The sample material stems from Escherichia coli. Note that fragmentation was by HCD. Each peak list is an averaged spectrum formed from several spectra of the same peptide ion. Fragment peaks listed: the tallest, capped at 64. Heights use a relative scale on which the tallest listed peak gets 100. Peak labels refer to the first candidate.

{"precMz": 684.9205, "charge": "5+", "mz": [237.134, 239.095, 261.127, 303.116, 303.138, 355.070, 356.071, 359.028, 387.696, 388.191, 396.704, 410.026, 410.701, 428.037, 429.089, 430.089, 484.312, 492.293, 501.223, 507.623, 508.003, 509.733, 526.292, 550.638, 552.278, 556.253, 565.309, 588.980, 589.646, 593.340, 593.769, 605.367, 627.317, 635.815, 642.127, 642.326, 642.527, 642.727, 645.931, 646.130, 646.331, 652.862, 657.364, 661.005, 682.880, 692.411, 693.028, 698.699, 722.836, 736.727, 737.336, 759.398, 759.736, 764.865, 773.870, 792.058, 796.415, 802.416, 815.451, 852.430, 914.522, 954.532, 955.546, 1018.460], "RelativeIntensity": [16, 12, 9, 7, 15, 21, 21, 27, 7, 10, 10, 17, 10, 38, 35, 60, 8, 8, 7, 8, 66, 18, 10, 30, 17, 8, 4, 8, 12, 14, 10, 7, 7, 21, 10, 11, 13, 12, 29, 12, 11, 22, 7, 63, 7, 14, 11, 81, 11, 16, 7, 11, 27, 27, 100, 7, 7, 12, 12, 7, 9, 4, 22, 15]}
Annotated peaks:
657.36 → y6
682.88 → y12^2
507.62 → y13^3 +R
550.64 → y14^3 +E
588.98 → y15^3 +D
627.32 → y16^3 +D
661.01 → y17^3 +T
698.70 → y18^3 +I
792.06 → y20^3 +S[Phospho]I
237.13 → b2 +HV
565.31 → b5 +TLN
410.70 → b8-H3PO4^2
Assignment: HVTLNGS[Phospho]EES[Phospho]IITDDERPFVAHRPSAVQR (prob. 45%); else HVTLNGS[Phospho]EESIIT[Phospho]DDERPFVAHRPSAVQR (prob. 20%); else HVT[Phospho]LNGSEES[Phospho]IITDDERPFVAHRPSAVQR (prob. 10%); else something unlisted (prob. 25%)
The doubt is over which residue is modified.